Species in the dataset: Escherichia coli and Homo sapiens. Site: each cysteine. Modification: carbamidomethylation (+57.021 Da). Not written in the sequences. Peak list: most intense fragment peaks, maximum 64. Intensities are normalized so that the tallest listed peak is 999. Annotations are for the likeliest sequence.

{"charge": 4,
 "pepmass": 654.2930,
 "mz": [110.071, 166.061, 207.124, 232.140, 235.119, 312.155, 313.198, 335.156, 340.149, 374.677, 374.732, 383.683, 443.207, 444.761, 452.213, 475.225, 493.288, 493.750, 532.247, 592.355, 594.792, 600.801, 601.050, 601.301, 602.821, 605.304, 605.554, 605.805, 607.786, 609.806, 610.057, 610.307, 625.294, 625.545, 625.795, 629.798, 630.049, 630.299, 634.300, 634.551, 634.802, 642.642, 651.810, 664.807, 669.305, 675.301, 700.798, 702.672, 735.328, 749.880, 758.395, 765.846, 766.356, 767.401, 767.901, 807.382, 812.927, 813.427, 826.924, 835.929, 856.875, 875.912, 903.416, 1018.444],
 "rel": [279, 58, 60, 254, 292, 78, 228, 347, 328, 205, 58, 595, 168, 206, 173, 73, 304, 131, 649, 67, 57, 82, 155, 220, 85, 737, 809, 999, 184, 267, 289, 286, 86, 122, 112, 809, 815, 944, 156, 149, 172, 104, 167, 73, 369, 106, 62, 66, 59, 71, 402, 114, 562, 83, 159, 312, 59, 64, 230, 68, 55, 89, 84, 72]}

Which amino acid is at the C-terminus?
R, arginine.

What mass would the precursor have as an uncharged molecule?
It comes to 2613.143 Da, via (m/z − 1.00728) × 4.

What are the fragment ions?
232.14 y(2) +GR; 475.23 y(5) +GGE; 532.25 y(6) +G; 669.31 y(7) +H; 335.16 y(7)++; 766.36 y(8) +P; 383.68 y(8)++; 903.42 y(9) +H; 452.21 y(9)++; 1018.44 y(10) +D; 340.15 y(10)+++; 607.79 y(12)++ +PV; 664.81 y(13)++ +N; 765.85 y(15)++ +AM; 675.30 y(19)+++; 313.20 b(3) +GVR; 700.80 b(12)++; 374.68 y(8)-H2O++; 443.21 y(9)-H2O++; 493.29 b(5)-H3PO4; 592.36 b(6)-H3PO4; 374.73 b(7)-H3PO4++; 493.75 b(9)-H3PO4++; 594.79 b(11)-H3PO4++; 651.81 b(12)-H3PO4++; 807.38 b(15)-H3PO4++; 875.91 b(16)-H3PO4++; 629.80 parent-H3PO4++++; 207.12 int HP-CO; 235.12 int HP; 312.16 int PVD; 110.07 immonium H; 630.05 parent-H3PO4++++ M+1; 630.30 parent-H3PO4++++ M+2

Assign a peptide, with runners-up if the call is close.
GVRPT[Phospho]VRGT[Phospho]AMNPVDHPHGGGEGR 0.99

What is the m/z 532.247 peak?
Peak at m/z 532.247, assigned y(6): the last 6 residues (GGGEGR), charge 1+.

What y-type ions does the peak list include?
y2, y5, y6, y7, y8, y9, y10, y12, y13, y15 and y19.

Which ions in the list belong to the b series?
b3 and b12.

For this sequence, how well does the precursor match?
Compared with the calculated m/z (654.2928), the error amounts to +0.3 ppm.